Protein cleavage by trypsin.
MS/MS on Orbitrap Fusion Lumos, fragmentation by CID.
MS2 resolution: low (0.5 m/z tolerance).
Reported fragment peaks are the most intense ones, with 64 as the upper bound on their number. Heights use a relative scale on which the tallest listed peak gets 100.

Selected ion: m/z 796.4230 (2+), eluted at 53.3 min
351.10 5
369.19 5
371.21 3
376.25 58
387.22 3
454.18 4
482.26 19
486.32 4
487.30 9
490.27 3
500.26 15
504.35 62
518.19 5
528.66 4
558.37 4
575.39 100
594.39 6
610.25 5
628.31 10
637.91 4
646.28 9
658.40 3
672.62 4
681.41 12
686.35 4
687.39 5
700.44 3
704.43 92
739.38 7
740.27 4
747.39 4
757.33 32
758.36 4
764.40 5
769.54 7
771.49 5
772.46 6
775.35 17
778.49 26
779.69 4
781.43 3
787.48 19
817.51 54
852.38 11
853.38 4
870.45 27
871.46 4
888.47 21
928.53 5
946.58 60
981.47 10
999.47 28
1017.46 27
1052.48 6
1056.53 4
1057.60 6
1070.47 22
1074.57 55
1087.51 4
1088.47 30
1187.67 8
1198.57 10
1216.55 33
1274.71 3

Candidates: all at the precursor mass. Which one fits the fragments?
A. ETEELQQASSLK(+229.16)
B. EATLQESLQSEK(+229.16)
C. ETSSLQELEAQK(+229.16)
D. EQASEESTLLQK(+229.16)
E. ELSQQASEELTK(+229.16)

C. How many b and y ions match? 3 for A, 5 for B, 19 for C, 4 for D and 2 for E.

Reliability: confident, 99%
Assigned peaks: 376.25 y1, 387.22 b4-H2O, 486.32 y2-H2O, 487.30 y2-NH3, 490.27 a5, 500.26 b5-H2O, 504.35 y2, 518.19 b5, 558.37 y3-NH3, 575.39 y3, 594.39 y8++, 628.31 b6-H2O, 637.91 y9++, 646.28 b6, 681.41 y10++, 686.35 y4-H2O, 687.39 y4-NH3, 704.43 y4, 747.39 a7, 757.33 b7-H2O, 775.35 b7, 787.48 precursor-H2O++, 817.51 y5, 870.45 b8-H2O, 888.47 b8, 928.53 y6-H2O, 946.58 y6, 999.47 b9-H2O, 1017.46 b9, 1056.53 y7-H2O, 1057.60 y7-NH3, 1070.47 b10-H2O, 1074.57 y7, 1088.47 b10, 1187.67 y8, 1198.57 b11-H2O, 1216.55 b11, 1274.71 y9